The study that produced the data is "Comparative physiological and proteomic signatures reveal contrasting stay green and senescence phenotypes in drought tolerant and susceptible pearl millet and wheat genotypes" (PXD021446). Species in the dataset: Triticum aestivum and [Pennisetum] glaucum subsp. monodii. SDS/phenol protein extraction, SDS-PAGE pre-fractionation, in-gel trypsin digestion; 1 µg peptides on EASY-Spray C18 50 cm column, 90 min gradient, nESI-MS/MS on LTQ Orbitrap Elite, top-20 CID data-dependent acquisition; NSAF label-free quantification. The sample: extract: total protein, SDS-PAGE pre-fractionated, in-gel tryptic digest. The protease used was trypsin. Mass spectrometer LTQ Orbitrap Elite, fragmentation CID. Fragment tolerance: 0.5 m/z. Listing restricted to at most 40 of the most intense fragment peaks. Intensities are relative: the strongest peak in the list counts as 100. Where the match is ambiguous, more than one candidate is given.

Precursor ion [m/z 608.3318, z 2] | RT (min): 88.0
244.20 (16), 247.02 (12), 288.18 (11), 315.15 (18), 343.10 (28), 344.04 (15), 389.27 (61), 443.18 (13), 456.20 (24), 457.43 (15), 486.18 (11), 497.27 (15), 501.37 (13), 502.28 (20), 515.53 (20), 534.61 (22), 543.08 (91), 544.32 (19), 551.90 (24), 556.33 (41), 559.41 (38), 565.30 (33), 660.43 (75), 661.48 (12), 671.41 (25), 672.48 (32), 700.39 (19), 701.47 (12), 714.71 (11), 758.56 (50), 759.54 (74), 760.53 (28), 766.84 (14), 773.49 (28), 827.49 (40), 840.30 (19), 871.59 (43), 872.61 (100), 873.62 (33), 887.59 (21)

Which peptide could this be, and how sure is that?
[Acetyl]-ANTNITGILEK
Estimated confidence: very high, 99%
Close rivals: none

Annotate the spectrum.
[(389.27, "y3"), (502.28, "y4"), (559.41, "y5"), (660.43, "y6"), (773.49, "y7"), (887.59, "y8"), (551.90, "y10 2+"), (443.18, "b4"), (556.33, "b5"), (827.49, "b8"), (661.48, "y6 iso1")]

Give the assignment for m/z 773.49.
It is y7 at m/z 773.49: the last 7 residues (ITGILEK), charge 1+.

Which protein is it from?
Cullin-associated NEDD8-dissociated protein 1 (CAMPLR22A2D_LOCUS319, A0A7H4LAU0, Triticum aestivum), residues 2 to 12; it is shared, with other genes numbering 6.

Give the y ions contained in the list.
y3, y4, y5, y6, y7, y8 and y10.